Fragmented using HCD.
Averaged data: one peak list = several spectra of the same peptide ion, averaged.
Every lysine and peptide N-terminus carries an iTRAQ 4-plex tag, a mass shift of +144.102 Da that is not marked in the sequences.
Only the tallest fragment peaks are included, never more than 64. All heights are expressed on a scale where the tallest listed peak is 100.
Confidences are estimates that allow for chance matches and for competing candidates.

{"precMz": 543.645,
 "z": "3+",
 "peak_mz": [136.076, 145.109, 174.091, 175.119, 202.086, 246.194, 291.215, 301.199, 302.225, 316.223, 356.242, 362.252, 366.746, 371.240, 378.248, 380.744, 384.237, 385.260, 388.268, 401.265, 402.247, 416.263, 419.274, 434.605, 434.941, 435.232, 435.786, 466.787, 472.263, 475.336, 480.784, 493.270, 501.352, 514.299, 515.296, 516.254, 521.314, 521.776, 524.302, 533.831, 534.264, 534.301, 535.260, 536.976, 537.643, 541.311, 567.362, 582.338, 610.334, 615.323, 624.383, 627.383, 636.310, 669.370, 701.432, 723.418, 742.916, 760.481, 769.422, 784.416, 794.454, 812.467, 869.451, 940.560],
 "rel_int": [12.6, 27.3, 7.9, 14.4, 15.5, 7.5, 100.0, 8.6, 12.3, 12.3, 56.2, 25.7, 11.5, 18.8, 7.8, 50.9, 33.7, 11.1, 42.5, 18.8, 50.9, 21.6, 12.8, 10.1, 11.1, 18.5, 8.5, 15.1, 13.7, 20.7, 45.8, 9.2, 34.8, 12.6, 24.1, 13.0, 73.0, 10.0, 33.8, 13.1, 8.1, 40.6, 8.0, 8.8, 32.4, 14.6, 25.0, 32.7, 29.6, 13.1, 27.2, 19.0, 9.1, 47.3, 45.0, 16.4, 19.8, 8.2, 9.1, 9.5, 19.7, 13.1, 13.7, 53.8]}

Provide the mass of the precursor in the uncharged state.
1627.913 Da, which is the difference m/z − 1.00728 multiplied by 3.

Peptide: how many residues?
It contains 10 residues.

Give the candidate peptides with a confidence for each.
TKLEAESYQK (confidence 99%)

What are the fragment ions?
ion	m/z
imm(Y)	136.076
intact tag	145.109
y1	291.215
b3 2+	316.223
b4 2+	380.744
y2-H2O	401.265
y2-NH3	402.247
b5 2+	416.263
y2	419.274
y6 2+	435.232
b6 2+	480.784
b7-H2O 2+	515.296
b7 2+	524.302
parent-H2O 3+	537.643
y3	582.338
y4	669.370
b4	760.481
y6	869.451

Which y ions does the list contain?
y1, y2, y3, y4 and y6.

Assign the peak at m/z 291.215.
The annotation at m/z 291.215 is y1, which stands for the last residue (K), charge 1+.

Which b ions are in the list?
b3, b4, b5, b6 and b7.